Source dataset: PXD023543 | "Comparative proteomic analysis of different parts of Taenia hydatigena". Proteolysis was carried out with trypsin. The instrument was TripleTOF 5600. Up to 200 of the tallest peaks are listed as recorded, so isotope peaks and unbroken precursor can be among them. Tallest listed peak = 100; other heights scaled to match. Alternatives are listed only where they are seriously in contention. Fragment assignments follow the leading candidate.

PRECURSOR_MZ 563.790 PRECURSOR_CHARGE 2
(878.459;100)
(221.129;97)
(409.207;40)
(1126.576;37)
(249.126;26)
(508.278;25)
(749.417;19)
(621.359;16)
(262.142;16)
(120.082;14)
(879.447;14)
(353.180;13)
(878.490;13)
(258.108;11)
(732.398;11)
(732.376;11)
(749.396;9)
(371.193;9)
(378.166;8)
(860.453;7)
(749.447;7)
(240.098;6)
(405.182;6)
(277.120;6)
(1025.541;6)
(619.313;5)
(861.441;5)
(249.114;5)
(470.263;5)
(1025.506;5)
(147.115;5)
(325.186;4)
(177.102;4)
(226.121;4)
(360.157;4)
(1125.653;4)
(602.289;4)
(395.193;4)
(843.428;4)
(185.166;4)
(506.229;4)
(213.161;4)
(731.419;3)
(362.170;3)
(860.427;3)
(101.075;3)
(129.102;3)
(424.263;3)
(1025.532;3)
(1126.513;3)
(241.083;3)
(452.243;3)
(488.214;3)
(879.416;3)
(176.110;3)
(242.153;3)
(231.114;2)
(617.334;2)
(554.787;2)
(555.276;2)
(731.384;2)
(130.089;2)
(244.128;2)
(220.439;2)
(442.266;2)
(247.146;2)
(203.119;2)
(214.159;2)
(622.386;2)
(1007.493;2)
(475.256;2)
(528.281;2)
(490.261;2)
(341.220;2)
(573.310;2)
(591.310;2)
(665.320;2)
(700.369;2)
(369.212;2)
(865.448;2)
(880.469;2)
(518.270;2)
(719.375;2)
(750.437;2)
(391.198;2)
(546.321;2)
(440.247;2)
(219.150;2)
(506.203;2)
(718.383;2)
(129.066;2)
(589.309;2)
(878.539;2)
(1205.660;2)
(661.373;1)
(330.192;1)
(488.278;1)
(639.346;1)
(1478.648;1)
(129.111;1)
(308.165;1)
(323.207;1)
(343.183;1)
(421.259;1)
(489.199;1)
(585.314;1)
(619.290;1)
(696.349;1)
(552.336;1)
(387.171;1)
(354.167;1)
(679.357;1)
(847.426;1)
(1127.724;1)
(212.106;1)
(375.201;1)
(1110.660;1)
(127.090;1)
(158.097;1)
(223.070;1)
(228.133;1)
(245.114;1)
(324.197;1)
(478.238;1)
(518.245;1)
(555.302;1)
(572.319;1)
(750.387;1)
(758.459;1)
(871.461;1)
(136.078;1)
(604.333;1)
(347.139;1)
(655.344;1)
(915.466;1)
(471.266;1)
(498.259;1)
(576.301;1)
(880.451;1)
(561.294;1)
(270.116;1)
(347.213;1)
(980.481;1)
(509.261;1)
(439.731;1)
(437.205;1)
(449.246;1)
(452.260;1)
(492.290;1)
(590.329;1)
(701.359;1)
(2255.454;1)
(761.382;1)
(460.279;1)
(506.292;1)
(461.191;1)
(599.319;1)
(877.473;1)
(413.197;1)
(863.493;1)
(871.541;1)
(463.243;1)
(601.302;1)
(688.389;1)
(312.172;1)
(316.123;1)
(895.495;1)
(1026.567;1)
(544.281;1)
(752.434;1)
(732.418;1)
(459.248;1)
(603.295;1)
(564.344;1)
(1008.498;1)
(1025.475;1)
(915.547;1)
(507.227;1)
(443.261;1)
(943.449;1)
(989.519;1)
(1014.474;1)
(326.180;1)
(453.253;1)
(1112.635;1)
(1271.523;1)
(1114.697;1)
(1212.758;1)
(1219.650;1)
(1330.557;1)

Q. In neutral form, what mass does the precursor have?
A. (m/z − 1.00728) × 2 = 1125.565 Da.

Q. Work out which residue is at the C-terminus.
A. Residue: lysine (K).

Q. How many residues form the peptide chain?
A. Residue count: 9.

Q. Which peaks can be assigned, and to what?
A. y1 +K at 147.115; y2 +D at 262.142; y3 +F at 409.207; y4 +V at 508.278; y5 +I at 621.359; y6 +Q at 749.417; y7 +E at 878.459; y7++ at 439.731; y8 +F at 1025.532; b2 +TF at 249.126; b3 +E at 378.166; b4 +Q at 506.229; b5 +I at 619.313; b6 +V at 718.383; b7 +F at 865.448; b8 +D at 980.481; y1-H2O at 129.102; y1-NH3 at 130.089; y2-H2O at 244.128; y2-NH3 at 245.114; y3-H2O at 391.198; y4-H2O at 490.261; y5-NH3 at 604.333; y6-H2O at 731.419; y6-NH3 at 732.398; y7-H2O at 860.453; y7-NH3 at 861.441; b2-H2O at 231.114; b3-H2O at 360.157; b4-H2O at 488.214; b4-NH3 at 489.199; b5-H2O at 601.302; b5-NH3 at 602.289; b6-H2O at 700.369; b6-NH3 at 701.359; b7-H2O at 847.426; a2 at 221.129; precursor-H2O++ at 554.787; precursor-NH3++ at 555.276; precursor at 1126.576; IV-CO internal at 185.166; IV internal at 213.161; VF-CO internal at 219.150; EQ-H2O internal at 240.098; QI internal at 242.153; VF internal at 247.146; EQ internal at 258.108; FE internal at 277.120; QIV internal at 341.220; VFD internal at 362.170; EQI internal at 371.193; EQIV internal at 470.263; IVFD internal at 475.256; immonium F at 120.082; EQIV internal 13C at 471.266; b4 13C at 507.227; b5-NH3 13C at 603.295; y6-H2O 13C at 732.418

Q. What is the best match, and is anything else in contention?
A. TFEQIVFDK
Probability: 0.99

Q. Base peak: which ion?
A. mz=878.459; ion=y7; description=the last 7 residues (EQIVFDK), charge 1+